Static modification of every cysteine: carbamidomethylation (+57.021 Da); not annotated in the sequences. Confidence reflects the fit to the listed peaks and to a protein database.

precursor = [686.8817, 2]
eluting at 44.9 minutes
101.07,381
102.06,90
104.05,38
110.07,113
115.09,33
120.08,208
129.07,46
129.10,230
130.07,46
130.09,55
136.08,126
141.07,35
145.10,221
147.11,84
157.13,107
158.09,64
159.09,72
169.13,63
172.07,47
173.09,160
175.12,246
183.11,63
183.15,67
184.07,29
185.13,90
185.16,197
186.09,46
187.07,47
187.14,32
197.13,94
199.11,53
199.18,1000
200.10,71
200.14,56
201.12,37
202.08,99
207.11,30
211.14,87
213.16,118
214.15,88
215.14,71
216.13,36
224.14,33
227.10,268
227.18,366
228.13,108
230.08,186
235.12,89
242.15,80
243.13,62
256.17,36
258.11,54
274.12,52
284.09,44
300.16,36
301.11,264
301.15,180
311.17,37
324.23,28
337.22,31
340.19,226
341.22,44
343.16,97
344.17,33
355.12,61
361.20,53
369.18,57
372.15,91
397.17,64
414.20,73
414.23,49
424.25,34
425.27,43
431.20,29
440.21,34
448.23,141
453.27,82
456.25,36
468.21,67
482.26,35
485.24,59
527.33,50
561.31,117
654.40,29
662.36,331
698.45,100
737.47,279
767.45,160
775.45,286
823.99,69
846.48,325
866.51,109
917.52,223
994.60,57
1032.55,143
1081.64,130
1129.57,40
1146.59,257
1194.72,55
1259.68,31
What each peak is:
mz,ion
175.12,y1 +R
361.20,y2 +W
448.23,y3 +S
561.31,y4 +L
662.36,y5 +T
775.45,y6 +L
846.48,y7 +A
917.52,y8 +A
1032.55,y9 +D
1146.59,y10 +N
1259.68,y11 +L
227.18,b2 +IL
341.22,b3 +N
456.25,b4 +D
158.09,y1-NH3
344.17,y2-NH3
431.20,y3-NH3
1129.57,y10-NH3
199.18,a2
256.17,int. AAL
258.11,int. DAA
301.11,int. NDA
343.16,int. LND
372.15,int. NDAA
414.20,int. LNDA
159.09,imm. W
Peptide matches:
1) ILNDAALTLSWR | 99%
Calculated monoisotopic mass: 1371.7510 Da; Intensity explained: 40%; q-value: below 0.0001; Protein: Amino acid biosynthesis aminotransferase (VSAL_II0789, B6ES58); Residues the ladder does not order: none
Probably co-isolated: TAQILPEIISKEPLGPVVR (3+, m/z 687.41): b2 173.09, b3 301.15, b4 414.23, y5 527.33, y7 737.47, y8 866.51, y9 994.60, y10 1081.64, y11 1194.72

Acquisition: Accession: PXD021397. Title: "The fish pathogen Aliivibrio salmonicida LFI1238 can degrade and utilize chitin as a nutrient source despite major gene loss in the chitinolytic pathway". Taxon: Aliivibrio salmonicida LFI1238. The protein sample was treated with trypsin for digestion. Measured on Q Exactive (HCD).